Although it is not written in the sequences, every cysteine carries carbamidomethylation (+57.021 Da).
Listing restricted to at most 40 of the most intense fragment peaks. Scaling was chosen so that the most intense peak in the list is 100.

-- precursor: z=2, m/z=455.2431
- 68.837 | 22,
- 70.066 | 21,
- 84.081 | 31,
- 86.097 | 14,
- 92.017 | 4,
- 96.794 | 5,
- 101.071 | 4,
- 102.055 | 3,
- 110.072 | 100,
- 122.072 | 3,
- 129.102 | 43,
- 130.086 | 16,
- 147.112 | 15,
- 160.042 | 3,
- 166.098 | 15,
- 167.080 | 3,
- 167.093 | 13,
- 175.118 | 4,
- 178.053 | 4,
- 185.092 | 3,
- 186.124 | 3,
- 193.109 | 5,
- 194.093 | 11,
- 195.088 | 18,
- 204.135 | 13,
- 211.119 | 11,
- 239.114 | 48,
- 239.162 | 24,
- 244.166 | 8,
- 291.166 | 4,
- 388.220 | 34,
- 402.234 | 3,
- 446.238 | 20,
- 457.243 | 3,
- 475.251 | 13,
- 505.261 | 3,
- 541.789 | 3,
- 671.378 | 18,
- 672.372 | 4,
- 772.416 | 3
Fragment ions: 110.072 = H immonium | 239.114 = b2 | 129.102 = y1-H2O | 388.220 = y4 | 84.081 = K-NH3 immonium | 70.066 = P immonium | 446.238 = precursor-H2O^2 | 671.378 = y7 | 130.086 = y1-NH3 | 147.112 = y1 | 204.135 = y2 | 475.251 = y5 | 211.119 = a2 | 291.166 = y3 | 185.092 = int SP | 167.080 = int SP-H2O | 186.124 = y2-H2O | 772.416 = y8 | 457.243 = y5-H2O
Putative peptide: HTPVSPSGK [high, 99%]
Formula: C39H64N12O13
Monoisotopic mass: 908.4716 Da
Precursor error: +0.1 ppm
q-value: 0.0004
Order taken from the database: P3-V4

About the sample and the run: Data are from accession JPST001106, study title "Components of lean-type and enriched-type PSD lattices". The sample: organism: Rattus norvegicus. Protease: trypsin. Data were collected with HCD fragmentation on Q Exactive.